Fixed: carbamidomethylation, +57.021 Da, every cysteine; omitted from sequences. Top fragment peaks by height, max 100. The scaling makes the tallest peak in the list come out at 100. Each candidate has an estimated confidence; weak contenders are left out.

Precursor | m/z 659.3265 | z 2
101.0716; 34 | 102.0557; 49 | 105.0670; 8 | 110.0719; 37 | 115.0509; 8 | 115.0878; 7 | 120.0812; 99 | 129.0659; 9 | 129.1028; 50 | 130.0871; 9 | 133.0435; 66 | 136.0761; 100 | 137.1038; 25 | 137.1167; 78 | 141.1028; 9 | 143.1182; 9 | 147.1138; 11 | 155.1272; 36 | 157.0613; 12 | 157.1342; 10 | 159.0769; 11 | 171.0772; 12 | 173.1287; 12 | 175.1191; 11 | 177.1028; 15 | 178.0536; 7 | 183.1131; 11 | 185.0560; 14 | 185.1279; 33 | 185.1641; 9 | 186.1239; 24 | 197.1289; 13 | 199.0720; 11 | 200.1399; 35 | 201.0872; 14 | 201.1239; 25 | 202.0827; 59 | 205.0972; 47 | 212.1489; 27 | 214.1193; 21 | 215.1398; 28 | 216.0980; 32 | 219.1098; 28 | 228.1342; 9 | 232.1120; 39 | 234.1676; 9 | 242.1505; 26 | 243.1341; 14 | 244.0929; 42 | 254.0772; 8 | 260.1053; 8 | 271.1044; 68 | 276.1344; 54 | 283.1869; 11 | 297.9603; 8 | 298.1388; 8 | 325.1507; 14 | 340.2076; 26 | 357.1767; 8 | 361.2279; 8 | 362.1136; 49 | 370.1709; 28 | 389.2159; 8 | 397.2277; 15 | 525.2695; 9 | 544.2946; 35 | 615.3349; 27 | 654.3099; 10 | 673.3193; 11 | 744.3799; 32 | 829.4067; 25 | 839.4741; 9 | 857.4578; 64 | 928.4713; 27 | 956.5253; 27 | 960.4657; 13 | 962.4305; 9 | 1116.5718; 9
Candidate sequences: {"SNCVLEAFGNAK(+8.01)": 0.90}
Modified residues: a heavy SILAC label on K12; Error: +8.4 ppm; Matched intensity: 38%; Bond coverage: 9 of 11; From protein: Unconventional myosin-Id (MYO1D, O94832); Observed mass: 1316.638 Da; Order taken from the database: S1-N2, N10-A11
Annotated peaks: 155.13 is y1 | 340.21 is y3 | 397.23 is y4 | 544.29 is y5 | 615.33 is y6 | 744.38 is y7 | 857.46 is y8 | 956.53 is y9 | 1116.57 is y10 | 202.08 is b2 | 362.11 is b3 | 137.12 is y1-H2O | 185.06 is b2-NH3 | 276.13 is int. AFG | 102.06 is imm E | 120.08 is imm F | 133.04 is imm C(cam)

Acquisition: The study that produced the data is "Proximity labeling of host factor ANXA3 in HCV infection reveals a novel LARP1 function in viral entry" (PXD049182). Sample details: organism: Homo sapiens; hepatitis C virus; strain: Huh7.5; material: cell lysate streptavidin pull-down; extract: biotinylated proteins, streptavidin enrichment, in-gel trypsin digest. Digestion: trypsin. These are HCD spectra acquired on Q Exactive.